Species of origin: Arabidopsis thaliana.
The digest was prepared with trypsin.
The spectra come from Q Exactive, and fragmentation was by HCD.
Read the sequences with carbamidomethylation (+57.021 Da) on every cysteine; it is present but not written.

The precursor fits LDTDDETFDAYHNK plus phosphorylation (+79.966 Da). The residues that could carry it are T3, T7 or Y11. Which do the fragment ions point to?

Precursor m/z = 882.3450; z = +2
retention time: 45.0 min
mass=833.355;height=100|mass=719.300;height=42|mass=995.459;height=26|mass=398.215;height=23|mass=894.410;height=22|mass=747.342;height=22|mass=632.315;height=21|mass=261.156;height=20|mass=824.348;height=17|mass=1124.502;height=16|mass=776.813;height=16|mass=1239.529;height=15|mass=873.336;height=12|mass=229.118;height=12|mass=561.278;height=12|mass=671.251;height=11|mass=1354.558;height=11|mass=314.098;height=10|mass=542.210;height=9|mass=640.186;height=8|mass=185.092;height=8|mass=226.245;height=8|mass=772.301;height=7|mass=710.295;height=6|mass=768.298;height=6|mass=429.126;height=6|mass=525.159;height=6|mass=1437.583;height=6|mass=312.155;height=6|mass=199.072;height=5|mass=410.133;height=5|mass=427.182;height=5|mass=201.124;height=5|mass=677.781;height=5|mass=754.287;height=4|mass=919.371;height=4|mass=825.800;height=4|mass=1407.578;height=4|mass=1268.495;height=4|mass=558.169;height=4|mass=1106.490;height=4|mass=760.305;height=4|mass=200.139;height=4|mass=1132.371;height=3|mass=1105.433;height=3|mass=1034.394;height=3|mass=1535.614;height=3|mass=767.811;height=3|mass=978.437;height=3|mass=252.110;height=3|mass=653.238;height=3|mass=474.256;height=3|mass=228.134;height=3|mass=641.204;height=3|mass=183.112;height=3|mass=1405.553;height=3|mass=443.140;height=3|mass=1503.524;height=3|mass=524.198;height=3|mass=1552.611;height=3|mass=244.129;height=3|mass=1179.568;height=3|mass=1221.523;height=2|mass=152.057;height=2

Site assignment: T3 (LDT(ph)DDETFDAYHNK). Looking at y8 at 995.459, y9 at 1124.502 and y10 at 1239.529, the match is with T3, not with T7. Putting the modification on T3 matches y6 at 747.342, y7 at 894.410 and y8 at 995.459; putting it on Y11 does not.

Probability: 0.99
Assigned peaks:
a2 201.12
b2 229.12
y2-17 244.13
int HN 252.11
y2 261.16
b3-98 312.16
y3 398.22
b3 410.13
b4-98 427.18
b4 525.16
b5-98 542.21
y4 561.28
y5 632.32
b5 640.19
b6-98 671.25
y11^2 677.78
y12-98^2 719.30
y6 747.34
b13-98^2 760.31
b7-98 772.30
y13-98^2 776.81
y13^2 825.80
precursor-98^2 833.36
precursor-18^2 873.34
y7 894.41
b8-98 919.37
y8-17 978.44
y8 995.46
b9-98 1034.39
b10-98 1105.43
y9-18 1106.49
y9 1124.50
b9 1132.37
y10-18 1221.52
y10 1239.53
b11-98 1268.50
y11 1354.56
b12-98 1405.55
y12-98 1437.58
b12 1503.52
y13-98 1552.61